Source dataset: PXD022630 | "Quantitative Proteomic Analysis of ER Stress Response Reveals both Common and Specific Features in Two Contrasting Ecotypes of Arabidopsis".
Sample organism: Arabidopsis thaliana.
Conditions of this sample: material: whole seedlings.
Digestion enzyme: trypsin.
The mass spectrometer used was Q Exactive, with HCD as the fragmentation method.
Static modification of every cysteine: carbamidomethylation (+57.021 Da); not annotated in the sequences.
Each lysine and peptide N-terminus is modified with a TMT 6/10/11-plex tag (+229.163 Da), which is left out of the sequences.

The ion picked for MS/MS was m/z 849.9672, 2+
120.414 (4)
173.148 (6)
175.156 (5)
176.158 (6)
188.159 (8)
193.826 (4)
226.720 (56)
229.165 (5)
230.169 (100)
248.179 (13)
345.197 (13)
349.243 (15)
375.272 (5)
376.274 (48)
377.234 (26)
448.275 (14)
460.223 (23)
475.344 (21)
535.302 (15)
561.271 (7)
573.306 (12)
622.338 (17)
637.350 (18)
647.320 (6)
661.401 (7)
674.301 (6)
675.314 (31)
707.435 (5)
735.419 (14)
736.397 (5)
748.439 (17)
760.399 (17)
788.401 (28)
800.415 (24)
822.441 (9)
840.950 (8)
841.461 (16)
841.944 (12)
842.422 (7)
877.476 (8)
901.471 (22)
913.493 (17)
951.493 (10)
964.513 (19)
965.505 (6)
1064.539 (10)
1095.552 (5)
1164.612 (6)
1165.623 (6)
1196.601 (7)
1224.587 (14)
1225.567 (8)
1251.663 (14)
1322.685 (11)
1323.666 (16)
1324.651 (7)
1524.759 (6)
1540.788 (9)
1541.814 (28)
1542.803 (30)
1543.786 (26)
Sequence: FASSLSESGEVK (confidence 99%)
Modifications: only the fixed ones
Intensity explained: 49%
Backbone bonds with an ion: 11 of 11
Fragment matches: 376.274 (y1), 475.344 (y2), 661.401 (y4), 748.439 (y5), 877.476 (y6), 964.513 (y7), 1164.612 (y9), 1251.663 (y10), 1322.685 (y11), 377.234 (b1), 448.275 (b2), 535.302 (b3), 622.338 (b4), 735.419 (b5), 822.441 (b6), 951.493 (b7), 1095.552 (b9), 1224.587 (b10), 1323.666 (b11), 349.243 (a1), 707.435 (a5), 1196.601 (a10), 840.950 (precursor-H2O^2), 841.461 (precursor-NH3^2), 230.169 (whole tag), 965.505 (y7 iso1), 1165.623 (y9 iso1), 1324.651 (b11 iso1)
Further peaks fit a co-eluting peptide: DDTNILYTCK, 2+, precursor 850.95. Ions: 460.223 (b2), 561.271 (b3), 637.350 (y3), 675.314 (b4), 788.401 (b5), 800.415 (y4), 901.471 (b6), 913.493 (y5), 1064.539 (b7)